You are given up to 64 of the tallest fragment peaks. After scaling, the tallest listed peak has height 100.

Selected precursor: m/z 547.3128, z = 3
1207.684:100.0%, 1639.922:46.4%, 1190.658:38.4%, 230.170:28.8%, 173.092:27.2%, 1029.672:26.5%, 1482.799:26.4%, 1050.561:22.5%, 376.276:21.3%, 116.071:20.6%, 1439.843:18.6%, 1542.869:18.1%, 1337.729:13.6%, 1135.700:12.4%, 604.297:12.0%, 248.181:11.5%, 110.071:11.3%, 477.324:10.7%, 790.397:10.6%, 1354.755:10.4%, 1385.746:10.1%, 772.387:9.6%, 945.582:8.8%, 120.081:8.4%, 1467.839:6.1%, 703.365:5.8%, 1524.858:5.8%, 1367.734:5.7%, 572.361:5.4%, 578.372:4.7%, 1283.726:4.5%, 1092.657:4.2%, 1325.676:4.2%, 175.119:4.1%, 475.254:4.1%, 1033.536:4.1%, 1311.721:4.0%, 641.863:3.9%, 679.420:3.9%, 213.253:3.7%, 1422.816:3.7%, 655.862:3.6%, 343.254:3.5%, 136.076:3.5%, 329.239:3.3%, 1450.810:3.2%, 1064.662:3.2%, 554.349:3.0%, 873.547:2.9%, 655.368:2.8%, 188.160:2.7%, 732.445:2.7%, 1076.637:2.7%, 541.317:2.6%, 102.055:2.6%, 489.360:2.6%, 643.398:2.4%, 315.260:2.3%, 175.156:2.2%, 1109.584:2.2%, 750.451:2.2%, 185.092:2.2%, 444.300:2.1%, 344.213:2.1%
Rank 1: [TMT6plex]-NMEVSVATTTK[TMT6plex] picked at isotope +1
How sure: fairly confident, 90%
Modified residues: a TMT 6/10/11-plex tag on the N-terminus and a TMT 6/10/11-plex tag on K11; Explained intensity: 18%; Backbone bonds with an ion: 10 of 10; Neutral mass: 1638.917 Da (M+1 peak); Order taken from the database: none
Matched peaks:
1207.684:100.0% [n/a], 1639.922:46.4% [n/a], 1190.658:38.4% [n/a], 230.170:28.8% [tag ion], 173.092:27.2% [n/a], 1029.672:26.5% [n/a], 1482.799:26.4% [n/a], 1050.561:22.5% [n/a], 376.276:21.3% [y1], 116.071:20.6% [n/a], 1439.843:18.6% [n/a], 1542.869:18.1% [n/a], 1337.729:13.6% [n/a], 1135.700:12.4% [n/a], 604.297:12.0% [b3], 248.181:11.5% [n/a], 110.071:11.3% [n/a], 477.324:10.7% [y2], 790.397:10.6% [b5], 1354.755:10.4% [n/a], 1385.746:10.1% [n/a], 772.387:9.6% [b5-H2O], 945.582:8.8% [n/a], 120.081:8.4% [n/a], 1467.839:6.1% [n/a], 703.365:5.8% [b4], 1524.858:5.8% [n/a], 1367.734:5.7% [n/a], 572.361:5.4% [n/a], 578.372:4.7% [y3], 1283.726:4.5% [n/a], 1092.657:4.2% [n/a], 1325.676:4.2% [n/a], 175.119:4.1% [n/a], 475.254:4.1% [b2], 1033.536:4.1% [n/a], 1311.721:4.0% [n/a], 641.863:3.9% [n/a], 679.420:3.9% [y4], 213.253:3.7% [n/a], 1422.816:3.7% [n/a], 655.862:3.6% [n/a], 343.254:3.5% [n/a], 136.076:3.5% [n/a], 329.239:3.3% [n/a], 1450.810:3.2% [n/a], 1064.662:3.2% [n/a], 554.349:3.0% [n/a], 873.547:2.9% [n/a], 655.368:2.8% [n/a], 188.160:2.7% [n/a], 732.445:2.7% [y5-H2O], 1076.637:2.7% [n/a], 541.317:2.6% [n/a], 102.055:2.6% [immonium E], 489.360:2.6% [n/a], 643.398:2.4% [n/a], 315.260:2.3% [n/a], 175.156:2.2% [n/a], 1109.584:2.2% [n/a], 750.451:2.2% [y5], 185.092:2.2% [n/a], 444.300:2.1% [n/a], 344.213:2.1% [b1]
Further peaks fit a co-eluting peptide: [TMT6plex]-GYRK[TMT6plex]EDFLGP/3 at m/z 547.31, with y1 116.071, y2 173.092, b5 1092.657, b6 1207.684, b7 1354.755, b8 1467.839, b9 1524.858

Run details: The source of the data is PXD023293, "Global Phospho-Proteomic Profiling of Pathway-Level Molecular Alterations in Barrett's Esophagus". The biological material was derived from Homo sapiens. Biopsies lysed in 8 M urea, homogenized, reduced/alkylated, trypsin digested, TMT-11plex labelled and pooled; offline reverse-phase fractionation (discovery cohort); TiO2 phosphopeptide enrichment; Easy nLC 1200 nanoflow LC on Q Exactive HF-X, HCD; MaxQuant search. The sample: material: esophageal biopsy; multiplexed: Barrett's esophagus, paired adjacent normal and non-Barrett's control biopsies. Digestion enzyme: trypsin. Measurements were performed with Q Exactive HF-X as the instrument. Fragment peaks have been charge-reduced to 1+ wherever their charge could be determined.